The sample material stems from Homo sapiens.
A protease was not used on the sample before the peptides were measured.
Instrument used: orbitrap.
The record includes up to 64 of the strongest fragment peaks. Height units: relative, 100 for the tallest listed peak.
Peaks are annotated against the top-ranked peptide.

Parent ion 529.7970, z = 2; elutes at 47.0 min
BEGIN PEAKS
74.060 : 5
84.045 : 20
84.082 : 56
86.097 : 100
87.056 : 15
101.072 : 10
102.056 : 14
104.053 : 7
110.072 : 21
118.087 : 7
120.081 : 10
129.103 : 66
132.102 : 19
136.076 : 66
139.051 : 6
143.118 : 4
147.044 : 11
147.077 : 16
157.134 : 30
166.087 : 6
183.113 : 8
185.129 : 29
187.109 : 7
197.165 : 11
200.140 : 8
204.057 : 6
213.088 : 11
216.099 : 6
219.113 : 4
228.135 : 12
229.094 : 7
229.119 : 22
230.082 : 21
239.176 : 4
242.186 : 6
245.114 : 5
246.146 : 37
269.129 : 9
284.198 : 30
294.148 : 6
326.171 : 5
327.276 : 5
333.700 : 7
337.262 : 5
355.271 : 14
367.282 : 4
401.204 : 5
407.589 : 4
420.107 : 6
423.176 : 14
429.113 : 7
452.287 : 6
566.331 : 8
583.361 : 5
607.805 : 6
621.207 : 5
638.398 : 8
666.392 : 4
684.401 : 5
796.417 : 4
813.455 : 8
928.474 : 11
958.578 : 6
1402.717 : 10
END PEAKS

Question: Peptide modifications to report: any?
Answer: No modifications to list.

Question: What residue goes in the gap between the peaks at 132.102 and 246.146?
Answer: A difference of 114.044 is observed; it matches asparagine (N), residue mass 114.043.

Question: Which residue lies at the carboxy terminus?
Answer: That is leucine or isoleucine (L/I).

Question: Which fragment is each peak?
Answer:
- y1, 132.102
- y2, 246.146
- b2, 242.186
- b3, 355.271
- b5, 583.361
- b6, 684.401
- b7, 813.455
- y2-H2O, 228.135
- y2-NH3, 229.119
- b3-H2O, 337.262
- b4-NH3, 452.287
- b5-NH3, 566.331
- b6-H2O, 666.392
- b6-H2O++, 333.700
- b7-NH3, 796.417
- a3, 327.276
- immonium T, 74.060
- immonium E-H2O, 84.045
- immonium K-NH3, 84.082
- immonium L/I, 86.097
- immonium N, 87.056
- immonium E, 102.056

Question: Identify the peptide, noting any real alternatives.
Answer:
* KIINNTENL, 99%